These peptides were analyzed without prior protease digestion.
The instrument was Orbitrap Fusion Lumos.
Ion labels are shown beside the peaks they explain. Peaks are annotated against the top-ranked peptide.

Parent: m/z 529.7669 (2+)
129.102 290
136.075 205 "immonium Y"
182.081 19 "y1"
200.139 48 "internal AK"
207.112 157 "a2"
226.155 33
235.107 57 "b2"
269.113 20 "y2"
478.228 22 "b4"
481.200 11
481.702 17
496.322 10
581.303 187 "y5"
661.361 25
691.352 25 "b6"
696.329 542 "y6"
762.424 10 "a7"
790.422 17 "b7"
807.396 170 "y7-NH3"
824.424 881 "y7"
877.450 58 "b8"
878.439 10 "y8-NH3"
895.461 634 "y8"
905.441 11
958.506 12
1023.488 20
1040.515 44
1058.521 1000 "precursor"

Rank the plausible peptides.
YAKDGRVSY
Reliability: 99%

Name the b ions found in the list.
b2, b4, b6, b7 and b8.

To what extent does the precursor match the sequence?
Compared with the calculated m/z (529.7669), the error amounts to 0.0 ppm.